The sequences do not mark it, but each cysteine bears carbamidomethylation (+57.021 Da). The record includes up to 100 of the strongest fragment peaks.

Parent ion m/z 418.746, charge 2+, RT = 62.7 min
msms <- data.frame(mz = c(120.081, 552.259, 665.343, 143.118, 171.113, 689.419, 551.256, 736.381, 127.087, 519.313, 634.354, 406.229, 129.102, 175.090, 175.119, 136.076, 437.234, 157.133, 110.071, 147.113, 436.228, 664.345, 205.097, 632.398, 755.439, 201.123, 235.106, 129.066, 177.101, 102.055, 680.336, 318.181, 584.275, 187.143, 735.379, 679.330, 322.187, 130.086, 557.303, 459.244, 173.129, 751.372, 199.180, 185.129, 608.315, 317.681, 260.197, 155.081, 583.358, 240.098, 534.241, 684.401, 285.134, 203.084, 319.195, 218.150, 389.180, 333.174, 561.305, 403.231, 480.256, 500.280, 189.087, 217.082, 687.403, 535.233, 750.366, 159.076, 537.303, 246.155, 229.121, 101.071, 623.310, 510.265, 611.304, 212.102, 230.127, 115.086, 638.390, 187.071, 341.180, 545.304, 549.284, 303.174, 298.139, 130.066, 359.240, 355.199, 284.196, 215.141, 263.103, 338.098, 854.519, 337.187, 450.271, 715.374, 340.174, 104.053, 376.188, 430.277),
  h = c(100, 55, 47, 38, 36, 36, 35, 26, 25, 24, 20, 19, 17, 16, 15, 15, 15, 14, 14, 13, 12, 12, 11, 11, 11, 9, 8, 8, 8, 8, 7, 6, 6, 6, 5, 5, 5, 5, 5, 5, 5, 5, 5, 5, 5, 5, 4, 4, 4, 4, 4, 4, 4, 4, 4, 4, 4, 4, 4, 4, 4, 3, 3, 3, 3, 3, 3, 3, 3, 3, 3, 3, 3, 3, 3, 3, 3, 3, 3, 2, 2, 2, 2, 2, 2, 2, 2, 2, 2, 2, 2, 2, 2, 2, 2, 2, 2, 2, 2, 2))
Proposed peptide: FGIISTAK (confidence 98%)
Explained intensity: 29% | Bond coverage: 7 of 7 | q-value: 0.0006
Interpreted peaks: 120.081 F immonium; 129.102 y1-H2O; 130.086 y1-NH3; 147.113 y1; 177.101 a2; 201.123 y2-NH3; 205.097 b2; 218.150 y2; 284.196 int(GII); 318.181 b3; 319.195 y3; 406.229 y4; 519.313 y5; 632.398 y6; 689.419 y7

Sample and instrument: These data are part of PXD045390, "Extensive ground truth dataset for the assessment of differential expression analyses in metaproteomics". Protease used: trypsin. Measured on Orbitrap Exploris 480 (HCD).